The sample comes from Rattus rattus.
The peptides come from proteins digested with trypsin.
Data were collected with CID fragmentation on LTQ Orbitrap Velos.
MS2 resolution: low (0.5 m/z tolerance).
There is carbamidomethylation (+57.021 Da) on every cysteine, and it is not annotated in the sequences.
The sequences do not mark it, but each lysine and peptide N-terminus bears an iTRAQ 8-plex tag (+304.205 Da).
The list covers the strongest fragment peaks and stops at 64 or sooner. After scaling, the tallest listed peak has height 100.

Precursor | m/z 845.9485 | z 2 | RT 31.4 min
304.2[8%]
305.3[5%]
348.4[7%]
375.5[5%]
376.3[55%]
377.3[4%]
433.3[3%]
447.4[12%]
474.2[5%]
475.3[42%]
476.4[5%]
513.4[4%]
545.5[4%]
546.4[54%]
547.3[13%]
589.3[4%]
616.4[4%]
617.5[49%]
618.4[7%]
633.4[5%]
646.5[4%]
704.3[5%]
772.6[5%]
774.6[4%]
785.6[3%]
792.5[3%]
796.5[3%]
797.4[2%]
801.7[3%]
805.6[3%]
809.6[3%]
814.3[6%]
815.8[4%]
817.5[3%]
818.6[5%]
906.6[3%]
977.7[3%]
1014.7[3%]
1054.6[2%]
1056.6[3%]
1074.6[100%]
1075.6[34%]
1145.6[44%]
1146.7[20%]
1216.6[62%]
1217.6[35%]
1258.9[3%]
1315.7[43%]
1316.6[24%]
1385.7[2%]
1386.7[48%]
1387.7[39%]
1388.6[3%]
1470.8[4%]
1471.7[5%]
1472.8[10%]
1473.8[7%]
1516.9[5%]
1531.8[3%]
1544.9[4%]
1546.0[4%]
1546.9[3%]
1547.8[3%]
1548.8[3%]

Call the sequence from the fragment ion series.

With m/z 845.9485 and charge 2+, the precursor has a neutral mass of 1689.882 Da.

Take water plus a proton (19.018) as the start and read the y series from the C-terminus:
y2 304.2: +285.2 = tentatively E + R, or V + W, order unknown
y3 433.3: +129.1 = E
y5 633.4: +200.1 = tentatively A + E, or L/I + S, or T + V, order unknown
y6 704.3: +70.9 = A
y7 805.6: +101.3 = T
y8 906.6: +101.0 = T
y9 977.7: +71.1 = A
y10 1074.6: +96.9 = P
y11 1145.6: +71.0 = A
y12 1216.6: +71.0 = A
y13 1315.7: +99.1 = V
What is left from the last y ion to MH+: 375.2 = A with the terminal +304.21

b fragments, read from the N-terminus, starting with one proton (1.007):
b1 376.3: +375.3 = A with the terminal +304.21
b2 475.3: +99.0 = V
b3 546.4: +71.1 = A
b4 617.5: +71.1 = A
b6 785.6: +168.1 = tentatively A + P, order unknown
b? 1258.9: +473.3 = unidentified residues
b? 1516.9: +258.0 = perhaps E + E
Step from the final b ion to the whole peptide (MH+ - H2O): 156.0 = R

Given the precursor mass, the b ion at 1516.9 and the y ion at 304.2 break bonds that are 129.2 apart: E

Result: AVAAPATTA{200.1}EER, incomplete where a mass is shown.

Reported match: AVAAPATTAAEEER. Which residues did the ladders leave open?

Gap 200.1 -> AE (200.080)
Whole peptide: calculated 1689.884 Da, measured 1689.882.

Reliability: high
Explained peaks: y2 304.2, a1 348.4, b1 376.3, b1 iso1 377.3, y3 433.3, a2 447.4, b2 475.3, b2 iso1 476.4, b3 546.4, b3 iso1 547.3, b4 617.5, b4 iso1 618.4, y5 633.4, y6 704.3, b6 785.6, y7 805.6, y8 906.6, y9 977.7, y10-18 1056.6, y10 1074.6, y10 iso1 1075.6, y11 1145.6, y11 iso1 1146.7, y12 1216.6, y12 iso1 1217.6, b11 1258.9, y13 1315.7, y13 iso1 1316.6, b13 1516.9